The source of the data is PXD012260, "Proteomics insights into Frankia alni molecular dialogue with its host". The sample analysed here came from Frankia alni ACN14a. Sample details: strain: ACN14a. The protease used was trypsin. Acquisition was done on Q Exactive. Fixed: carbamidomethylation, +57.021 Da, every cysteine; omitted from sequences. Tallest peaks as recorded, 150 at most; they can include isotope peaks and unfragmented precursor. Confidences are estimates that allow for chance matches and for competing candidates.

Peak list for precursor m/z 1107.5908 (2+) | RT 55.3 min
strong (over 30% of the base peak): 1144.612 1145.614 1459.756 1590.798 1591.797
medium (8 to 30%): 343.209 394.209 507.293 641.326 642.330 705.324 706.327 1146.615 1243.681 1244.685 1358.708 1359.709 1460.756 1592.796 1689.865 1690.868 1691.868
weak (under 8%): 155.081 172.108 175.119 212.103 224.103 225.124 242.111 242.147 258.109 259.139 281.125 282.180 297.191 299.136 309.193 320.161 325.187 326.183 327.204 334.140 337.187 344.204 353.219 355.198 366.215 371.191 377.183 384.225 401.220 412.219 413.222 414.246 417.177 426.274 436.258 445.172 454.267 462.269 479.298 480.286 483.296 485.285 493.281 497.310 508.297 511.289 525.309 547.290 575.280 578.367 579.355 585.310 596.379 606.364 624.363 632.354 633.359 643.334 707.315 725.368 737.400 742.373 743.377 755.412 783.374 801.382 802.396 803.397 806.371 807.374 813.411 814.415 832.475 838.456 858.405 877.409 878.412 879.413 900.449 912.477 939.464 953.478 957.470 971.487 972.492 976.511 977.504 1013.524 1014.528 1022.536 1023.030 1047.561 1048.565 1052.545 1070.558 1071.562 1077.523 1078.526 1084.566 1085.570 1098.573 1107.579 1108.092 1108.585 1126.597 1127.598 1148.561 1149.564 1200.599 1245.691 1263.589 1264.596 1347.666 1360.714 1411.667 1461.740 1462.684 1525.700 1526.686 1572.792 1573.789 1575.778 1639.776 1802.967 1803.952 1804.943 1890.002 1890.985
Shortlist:
1. IGPGSIVMTDVPAGSTVFAAPAR: strong
Mods: none
Calculated mass: 2213.1514 Da
Precursor error: +7.0 ppm
Cleavages seen: 16 of 22
Protein: Serine O-acetyltransferase (FRAAL6257, Q0RCE5)
Species: Frankia alni
Residues the ladder does not order: I1-G2, P3-G4, A13-S15, T16-V17, P21-A22
Peak labels: 1144.612 y(12); 1145.614 y(12) 13C; 1590.798 y(16); 1591.797 y(16) 13C; 1459.756 y(15); 1243.681 y(13); 1689.865 y(17); 1690.868 y(17) 13C; 1460.756 y(15) 13C; 1358.708 y(14); 1244.685 y(13) 13C; 1359.709 y(14) 13C; 343.209 y(3); 507.293 b(6)-H2O; 1146.615 y(12) 13C2; 1592.796 y(16) 13C2; 394.209 b(5)-H2O; 1691.868 y(17) 13C2; 412.219 b(5); 971.487 b(10); 497.310 a(6); 606.364 b(7)-H2O; 355.198 int PGSI; 454.267 int PGSIV; 632.354 y(6); 414.246 y(4); 212.103 int GPG; 1107.579 precursor 2+; 384.225 a(5); 325.187 b(4); 485.285 y(5); 224.103 int PGS-H2O; 242.111 int PGS; 1070.558 b(11); 525.309 b(6); 155.081 int GP; 1245.691 y(13) 13C2; 972.492 b(10) 13C; 755.412 b(8); 1052.545 b(11)-H2O; 1360.714 y(14) 13C2; 175.119 y(1); 1047.561 y(11); 737.400 b(8)-H2O; 953.478 b(10)-H2O; 299.136 int GPGS; 413.222 b(5) 13C; 1013.524 y(21)-H2O 2+; 1023.030 y(21) 2+ 13C; 508.297 b(6)-H2O 13C; 297.191 a(4); 1126.597 y(12)-H2O; 1022.536 y(21) 2+; 1127.598 y(12)-H2O 13C; 326.183 y(3)-NH3; 585.310 int PGSIVM; 1572.792 y(16)-H2O; 838.456 b(9)-H2O; 1071.562 b(11) 13C; 1048.565 y(11) 13C; 832.475 y(8); 1573.789 y(16)-H2O 13C; 633.359 y(6) 13C; 1098.573 precursor-H2O 2+
Probable second peptide in the scan: IQEGFLDFDATVATPDQM(+15.99)AK/2 at m/z 1107.03, with 371.191 b(3); 575.280 b(5); 705.324 y(6); 803.397 b(7); 806.371 y(7); 877.409 y(8); 1077.523 y(10); 1148.561 y(11); 1263.589 y(12)